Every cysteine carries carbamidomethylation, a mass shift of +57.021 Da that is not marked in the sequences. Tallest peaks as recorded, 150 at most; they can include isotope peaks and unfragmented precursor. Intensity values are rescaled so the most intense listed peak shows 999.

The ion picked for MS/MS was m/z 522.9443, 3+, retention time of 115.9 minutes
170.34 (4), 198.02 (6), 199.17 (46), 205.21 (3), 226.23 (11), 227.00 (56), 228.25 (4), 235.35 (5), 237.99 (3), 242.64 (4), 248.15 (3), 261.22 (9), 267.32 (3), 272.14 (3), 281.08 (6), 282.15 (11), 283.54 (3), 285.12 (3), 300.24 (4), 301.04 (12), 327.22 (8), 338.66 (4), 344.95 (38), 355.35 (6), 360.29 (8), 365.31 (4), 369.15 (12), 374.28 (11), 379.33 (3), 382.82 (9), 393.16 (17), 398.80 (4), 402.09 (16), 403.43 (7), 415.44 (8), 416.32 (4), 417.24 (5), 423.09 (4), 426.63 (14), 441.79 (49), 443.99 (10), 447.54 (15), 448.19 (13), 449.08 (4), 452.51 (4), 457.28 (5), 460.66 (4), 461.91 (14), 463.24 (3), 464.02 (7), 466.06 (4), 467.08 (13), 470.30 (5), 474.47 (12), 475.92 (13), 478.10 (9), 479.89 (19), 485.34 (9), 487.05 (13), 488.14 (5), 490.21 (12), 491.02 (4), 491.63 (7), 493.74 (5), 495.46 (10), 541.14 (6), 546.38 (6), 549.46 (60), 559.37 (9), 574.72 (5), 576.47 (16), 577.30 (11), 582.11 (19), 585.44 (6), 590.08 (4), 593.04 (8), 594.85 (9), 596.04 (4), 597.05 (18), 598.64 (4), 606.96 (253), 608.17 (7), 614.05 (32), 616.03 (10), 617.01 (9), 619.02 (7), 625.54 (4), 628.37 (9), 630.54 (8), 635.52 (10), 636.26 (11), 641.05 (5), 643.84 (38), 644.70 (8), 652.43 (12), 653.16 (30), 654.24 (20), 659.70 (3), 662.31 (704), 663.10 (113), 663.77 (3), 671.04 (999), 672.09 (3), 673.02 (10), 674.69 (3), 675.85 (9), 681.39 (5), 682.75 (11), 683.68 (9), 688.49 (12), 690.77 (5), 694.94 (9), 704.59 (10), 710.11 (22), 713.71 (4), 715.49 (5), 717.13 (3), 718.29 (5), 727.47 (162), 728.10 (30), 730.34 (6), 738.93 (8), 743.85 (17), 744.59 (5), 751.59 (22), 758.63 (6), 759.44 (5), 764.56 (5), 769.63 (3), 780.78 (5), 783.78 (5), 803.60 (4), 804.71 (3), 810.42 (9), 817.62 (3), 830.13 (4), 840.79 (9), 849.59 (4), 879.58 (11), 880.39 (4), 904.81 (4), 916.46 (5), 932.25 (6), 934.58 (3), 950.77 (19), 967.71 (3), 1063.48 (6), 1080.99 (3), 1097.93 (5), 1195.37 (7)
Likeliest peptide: ILRSAWGSNPYFR (more likely than not, 75%); anything else (less likely, 25%)
Neutral mass: 1565.811 Da
Peak labels:
  199.17 a2
  227.00 b2
  549.46 y9++
  614.05 b11-H2O++
  662.31 y11-NH3++ or y11-H2O++
  671.04 y11++
  727.47 y12++ or b6

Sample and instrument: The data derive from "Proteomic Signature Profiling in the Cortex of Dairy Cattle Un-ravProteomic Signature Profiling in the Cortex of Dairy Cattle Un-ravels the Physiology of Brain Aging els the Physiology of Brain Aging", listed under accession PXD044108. Species of origin: Bos taurus. Sample details: material: brain cortex; health: healthy; treatment: adult (7-12 years). Protease: trypsin. Fragmentation by CID; spectra measured on LTQ Orbitrap. Fragments were measured at unit resolution, so match them within 0.5 m/z.